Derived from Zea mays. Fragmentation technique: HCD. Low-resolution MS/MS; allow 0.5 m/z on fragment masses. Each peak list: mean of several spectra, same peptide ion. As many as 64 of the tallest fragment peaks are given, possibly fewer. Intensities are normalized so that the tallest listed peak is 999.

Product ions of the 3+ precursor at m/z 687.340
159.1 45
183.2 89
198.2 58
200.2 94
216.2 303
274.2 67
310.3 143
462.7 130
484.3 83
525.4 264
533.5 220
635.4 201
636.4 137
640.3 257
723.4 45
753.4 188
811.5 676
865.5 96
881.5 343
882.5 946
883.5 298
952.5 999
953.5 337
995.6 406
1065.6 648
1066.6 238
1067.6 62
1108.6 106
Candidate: HADDGSGIGAALIAASQSQYK
P(correct): 90%
Other contenders: none
Mods: none
Formula: C87H138N26O32
Monoisotopic mass: 2058.9970 Da
Stretches of unproven order: H1-G7, G9-A10, A15-Q17, S18-Q19, Y20-K21
Assignments:
- y2, 310.3
- y4, 525.4
- b12^2, 533.5
- y5-18, 635.4
- b7, 640.3
- y6-17, 723.4
- b8, 753.4
- y7, 811.5
- y8-17, 865.5
- b10, 881.5
- y8, 882.5
- y8 M+1, 883.5
- b11, 952.5
- b11 M+1, 953.5
- y9, 995.6
- b12, 1065.6
- b12 M+1, 1066.6
- y10, 1108.6